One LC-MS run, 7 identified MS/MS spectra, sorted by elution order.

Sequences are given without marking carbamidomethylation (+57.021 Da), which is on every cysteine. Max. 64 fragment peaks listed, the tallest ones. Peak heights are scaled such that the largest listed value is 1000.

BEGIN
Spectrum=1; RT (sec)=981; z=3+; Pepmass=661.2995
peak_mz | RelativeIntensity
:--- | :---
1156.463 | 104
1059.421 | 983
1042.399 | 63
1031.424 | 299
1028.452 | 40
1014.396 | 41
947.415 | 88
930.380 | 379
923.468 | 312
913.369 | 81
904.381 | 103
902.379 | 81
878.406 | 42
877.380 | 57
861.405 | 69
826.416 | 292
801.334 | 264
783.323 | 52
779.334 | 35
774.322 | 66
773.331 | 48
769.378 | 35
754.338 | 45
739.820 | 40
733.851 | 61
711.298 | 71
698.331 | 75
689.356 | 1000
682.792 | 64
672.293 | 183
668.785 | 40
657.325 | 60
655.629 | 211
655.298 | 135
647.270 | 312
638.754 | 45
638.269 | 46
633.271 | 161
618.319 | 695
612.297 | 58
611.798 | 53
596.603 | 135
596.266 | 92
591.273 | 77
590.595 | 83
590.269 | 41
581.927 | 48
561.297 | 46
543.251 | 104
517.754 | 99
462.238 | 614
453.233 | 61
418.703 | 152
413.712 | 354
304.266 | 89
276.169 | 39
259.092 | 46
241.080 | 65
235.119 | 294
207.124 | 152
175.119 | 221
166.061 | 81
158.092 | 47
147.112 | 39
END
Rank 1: RAGEEEEEEPHAGGSIER
Estimated probability: 0.99
Runners-up: none
Molecular formula: C79H124N26O34
Monoisotopic mass: 1980.8773 Da
Intensity explained: 80%
Marked peaks:
y1-NH3 158.092
y1 175.119
internal-PH-CO 207.124
internal-PH 235.119
internal-EE-H2O 241.080
internal-EE 259.092
y8²⁺ 413.712
y9-H2O²⁺ 453.233
y9²⁺ 462.238
y10-H2O²⁺ 517.754
b5 543.251
y5 561.297
y6 618.319
b11-H2O²⁺ 638.269
b11-NH3²⁺ 638.754
b11²⁺ 647.270
precursor-H2O³⁺ 655.298
precursor-NH3³⁺ 655.629
b6 672.293
b12²⁺ 682.792
y7 689.356
b13²⁺ 711.298
b15-H2O²⁺ 774.322
b15²⁺ 783.323
b7 801.334
y8 826.416
a8 902.379
b17²⁺ 904.381
y9 923.468
b8 930.380
a9 1031.424
b9-NH3 1042.399
b9 1059.421
b10 1156.463

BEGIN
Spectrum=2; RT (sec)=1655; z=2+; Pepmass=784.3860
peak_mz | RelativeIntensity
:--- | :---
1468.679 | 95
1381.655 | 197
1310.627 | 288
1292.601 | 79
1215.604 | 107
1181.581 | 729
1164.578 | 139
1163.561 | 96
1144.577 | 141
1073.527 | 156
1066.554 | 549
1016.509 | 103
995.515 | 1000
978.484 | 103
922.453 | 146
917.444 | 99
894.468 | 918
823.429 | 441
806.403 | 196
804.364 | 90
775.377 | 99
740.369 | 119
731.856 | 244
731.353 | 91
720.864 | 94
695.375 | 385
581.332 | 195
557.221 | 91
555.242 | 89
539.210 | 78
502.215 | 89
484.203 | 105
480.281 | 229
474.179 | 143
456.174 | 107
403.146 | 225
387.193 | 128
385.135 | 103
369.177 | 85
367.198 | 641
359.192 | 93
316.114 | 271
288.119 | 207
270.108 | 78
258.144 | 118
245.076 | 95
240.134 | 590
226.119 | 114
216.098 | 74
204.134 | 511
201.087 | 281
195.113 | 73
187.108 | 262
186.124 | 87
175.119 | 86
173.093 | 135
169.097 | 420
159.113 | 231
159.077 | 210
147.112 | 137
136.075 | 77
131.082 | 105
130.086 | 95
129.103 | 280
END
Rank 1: VSAEDATAQNTLYGK
Estimated probability: 0.99
Runners-up: none
Molecular formula: C66H106N18O26
Monoisotopic mass: 1566.7526 Da
Intensity explained: 83%
Marked peaks:
y1-H2O 129.103
y1-NH3 130.086
internal-SA-CO 131.082
Imm-Y 136.075
y1 147.112
internal-SA 159.077
a2 159.113
b2-H2O 169.097
internal-AT 173.093
y2-H2O 186.124
b2 187.108
internal-AE 201.087
y2 204.134
internal-NT 216.098
b3-H2O 240.134
internal-ED 245.076
b3 258.144
internal-SAE-H2O 270.108
internal-SAE 288.119
internal-AED 316.114
a4 359.192
y3 367.198
b4-H2O 369.177
b4 387.193
internal-SAED 403.146
y4 480.281
b5-H2O 484.203
b5 502.215
b6-H2O 555.242
y5 581.332
y6 695.375
precursor-H2O²⁺ 775.377
y7-NH3 806.403
y7 823.429
y8 894.468
y9-NH3 978.484
y9 995.515
y10 1066.554
y11-H2O 1163.561
y11 1181.581
y12-H2O 1292.601
y12 1310.627
y13 1381.655
y14 1468.679

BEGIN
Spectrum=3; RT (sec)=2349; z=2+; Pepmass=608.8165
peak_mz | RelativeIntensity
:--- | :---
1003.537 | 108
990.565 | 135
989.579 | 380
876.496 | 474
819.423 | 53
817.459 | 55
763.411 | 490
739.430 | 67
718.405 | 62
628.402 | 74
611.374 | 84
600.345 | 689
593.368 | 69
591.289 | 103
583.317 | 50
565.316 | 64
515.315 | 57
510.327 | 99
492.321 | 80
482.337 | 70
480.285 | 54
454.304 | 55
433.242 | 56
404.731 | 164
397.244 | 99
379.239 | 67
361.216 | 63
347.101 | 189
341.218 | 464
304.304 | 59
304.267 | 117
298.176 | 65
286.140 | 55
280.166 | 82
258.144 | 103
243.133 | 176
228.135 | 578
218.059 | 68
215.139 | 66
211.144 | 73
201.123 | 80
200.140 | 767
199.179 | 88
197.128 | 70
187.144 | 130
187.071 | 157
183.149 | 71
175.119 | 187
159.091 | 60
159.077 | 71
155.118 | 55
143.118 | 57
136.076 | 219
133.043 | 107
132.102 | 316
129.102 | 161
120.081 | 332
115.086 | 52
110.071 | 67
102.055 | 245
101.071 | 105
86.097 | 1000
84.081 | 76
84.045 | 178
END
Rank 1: IPVTVTQCGEL
Estimated probability: 0.99
Runners-up: none
Molecular formula: C52H89N13O18S
Monoisotopic mass: 1215.6169 Da
Intensity explained: 25%
Marked peaks:
Imm-E-H2O 84.045
Imm-L/I 86.097
Imm-Q 101.071
Imm-E 102.055
y1 132.102
Imm-C(cam) 133.043
a2 183.149
b2 211.144
y2-H2O 243.133
b5-H2O 492.321
b5 510.327
b6-H2O 593.368
b6 611.374
b7 739.430

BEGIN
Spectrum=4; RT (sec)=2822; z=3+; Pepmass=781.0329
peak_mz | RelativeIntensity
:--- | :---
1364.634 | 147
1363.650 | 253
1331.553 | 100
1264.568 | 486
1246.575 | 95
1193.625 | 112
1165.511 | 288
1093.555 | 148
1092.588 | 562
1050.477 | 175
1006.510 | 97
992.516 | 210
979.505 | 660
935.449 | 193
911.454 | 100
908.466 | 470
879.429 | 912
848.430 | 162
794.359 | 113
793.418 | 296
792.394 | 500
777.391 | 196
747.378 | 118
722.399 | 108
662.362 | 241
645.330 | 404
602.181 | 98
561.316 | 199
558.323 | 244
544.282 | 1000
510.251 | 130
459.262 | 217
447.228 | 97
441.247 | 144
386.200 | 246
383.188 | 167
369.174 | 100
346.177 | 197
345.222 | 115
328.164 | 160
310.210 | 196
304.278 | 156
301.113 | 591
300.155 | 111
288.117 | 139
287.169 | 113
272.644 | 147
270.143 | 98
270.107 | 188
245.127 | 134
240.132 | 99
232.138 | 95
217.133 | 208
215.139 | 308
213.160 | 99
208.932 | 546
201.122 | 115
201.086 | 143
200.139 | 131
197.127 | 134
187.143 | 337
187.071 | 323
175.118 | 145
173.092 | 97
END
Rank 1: AESLVCDGPGDFTISFTPAGGSR
Estimated probability: 0.90
Runners-up: none
Molecular formula: C100H153N27O36S
Monoisotopic mass: 2340.0692 Da
Intensity explained: 33%
Marked peaks:
a2 173.092
y1 175.118
b2 201.086
b3-H2O 270.107
internal-TPA 270.143
y6²⁺ 272.644
b3 288.117
internal-FTP-H2O 328.164
internal-FTP 346.177
b4-H2O 383.188
y5 447.228
y6 544.282
y7 645.330
y8 792.394
y9 879.429
y10 992.516
y11 1093.555
b13-H2O 1331.553

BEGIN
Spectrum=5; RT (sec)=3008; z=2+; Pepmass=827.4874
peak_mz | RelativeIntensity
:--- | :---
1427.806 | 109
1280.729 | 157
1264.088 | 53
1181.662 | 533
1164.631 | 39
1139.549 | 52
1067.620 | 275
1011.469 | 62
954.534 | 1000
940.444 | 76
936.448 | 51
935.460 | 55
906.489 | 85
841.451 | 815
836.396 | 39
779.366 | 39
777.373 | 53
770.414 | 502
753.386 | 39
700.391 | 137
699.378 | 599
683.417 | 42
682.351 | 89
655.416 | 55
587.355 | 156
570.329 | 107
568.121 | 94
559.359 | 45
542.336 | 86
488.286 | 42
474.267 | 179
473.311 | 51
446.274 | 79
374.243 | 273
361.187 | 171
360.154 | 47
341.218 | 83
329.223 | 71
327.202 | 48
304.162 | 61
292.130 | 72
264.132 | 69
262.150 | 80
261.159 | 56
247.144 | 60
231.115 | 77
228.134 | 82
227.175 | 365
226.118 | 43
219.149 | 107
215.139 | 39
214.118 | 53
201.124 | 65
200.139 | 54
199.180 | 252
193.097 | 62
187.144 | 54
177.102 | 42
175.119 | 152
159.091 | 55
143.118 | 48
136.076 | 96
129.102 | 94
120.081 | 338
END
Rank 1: IIFVNILAAPQGIER
Estimated probability: 0.99
Runners-up: none
Molecular formula: C77H128N20O20
Monoisotopic mass: 1652.9614 Da
Intensity explained: 77%
Marked peaks:
Imm-F 120.081
y1 175.119
a2 199.180
internal-NI-CO 200.139
internal-VN 214.118
internal-FV-CO 219.149
internal-PQ 226.118
b2 227.175
internal-NI 228.134
internal-FV 247.144
internal-IF 261.159
y2 304.162
internal-VNI 327.202
internal-NIL 341.218
internal-FVN 361.187
b3 374.243
b4 473.311
y4 474.267
a5 559.359
b5-NH3 570.329
b5 587.355
y6-NH3 682.351
b6-NH3 683.417
y6 699.378
y7-NH3 753.386
y7 770.414
y8 841.451
y9 954.534
y10 1067.620
y11-NH3 1164.631
y11 1181.662
y12 1280.729
y13 1427.806

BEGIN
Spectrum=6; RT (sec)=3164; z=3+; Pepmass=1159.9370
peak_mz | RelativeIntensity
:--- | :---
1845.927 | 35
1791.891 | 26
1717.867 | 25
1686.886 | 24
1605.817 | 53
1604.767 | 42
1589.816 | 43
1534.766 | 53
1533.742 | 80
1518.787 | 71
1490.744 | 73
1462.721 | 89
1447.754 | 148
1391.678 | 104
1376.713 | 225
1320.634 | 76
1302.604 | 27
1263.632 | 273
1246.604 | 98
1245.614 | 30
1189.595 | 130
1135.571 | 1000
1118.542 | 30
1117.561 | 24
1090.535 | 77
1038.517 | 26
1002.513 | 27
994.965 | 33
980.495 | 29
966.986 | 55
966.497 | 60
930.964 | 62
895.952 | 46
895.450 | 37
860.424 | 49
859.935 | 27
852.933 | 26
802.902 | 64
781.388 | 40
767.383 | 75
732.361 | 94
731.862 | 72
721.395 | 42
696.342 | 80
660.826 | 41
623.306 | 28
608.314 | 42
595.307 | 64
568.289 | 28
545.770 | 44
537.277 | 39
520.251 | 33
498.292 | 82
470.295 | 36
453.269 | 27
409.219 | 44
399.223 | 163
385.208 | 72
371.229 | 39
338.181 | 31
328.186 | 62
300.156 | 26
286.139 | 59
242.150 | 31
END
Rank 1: VLDAVPPSTHPMTQLVMAAAALQPTSELAQAYR
Estimated probability: 0.99
Runners-up: none
Molecular formula: C153H249N41O47S2
Monoisotopic mass: 3476.7796 Da
Intensity explained: 60%
Marked peaks:
internal-QL 242.150
internal-DAV 286.139
internal-LDA 300.156
b3 328.186
y2 338.181
a4 371.229
b4 399.223
y3 409.219
a5 470.295
b5 498.292
y4-NH3 520.251
y4 537.277
y10²⁺ 568.289
y5 608.314
y6 721.395
b19²⁺ 980.495
y9 1038.517
y10-H2O 1117.561
y10-NH3 1118.542
y10 1135.571
b12 1245.614
y11-NH3 1246.604
y11 1263.632
y12 1376.713
y13 1447.754
y28²⁺ 1490.744
y14 1518.787
y15 1589.816
b16 1686.886
y17 1791.891

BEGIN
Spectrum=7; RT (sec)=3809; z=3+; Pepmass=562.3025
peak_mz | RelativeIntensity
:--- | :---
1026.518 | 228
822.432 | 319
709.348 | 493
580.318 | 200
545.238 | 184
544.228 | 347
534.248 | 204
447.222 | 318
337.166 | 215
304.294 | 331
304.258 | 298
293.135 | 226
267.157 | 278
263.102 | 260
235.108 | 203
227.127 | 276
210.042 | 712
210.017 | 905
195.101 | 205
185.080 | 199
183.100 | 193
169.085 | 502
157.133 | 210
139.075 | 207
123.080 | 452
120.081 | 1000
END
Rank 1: ALDFIVGFLENATFK
Estimated probability: 0.90
Runners-up: none
Molecular formula: C81H121N17O22
Monoisotopic mass: 1683.8872 Da
Intensity explained: 29%
Marked peaks:
Imm-F 120.081
a2 157.133
b4 447.222
y6 709.348
y7 822.432
y9 1026.518

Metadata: Biological source: Toxoplasma gondii GT1. The study characterises Daughter Cell Scaffold proteins (DCS1, DCS2, PP2A-B2/DCS3) needed for cytokinetic abscission in Toxoplasma gondii tachyzoites. HA-tagged auxin-degradable strains and the parental Tir1 strain were used in anti-HA co-immunoprecipitations, with input and bound fractions analysed by mass spectrometry to find interacting partners. The sample: material: tachyzoites. Digestion: trypsin. Spectra from Q Exactive.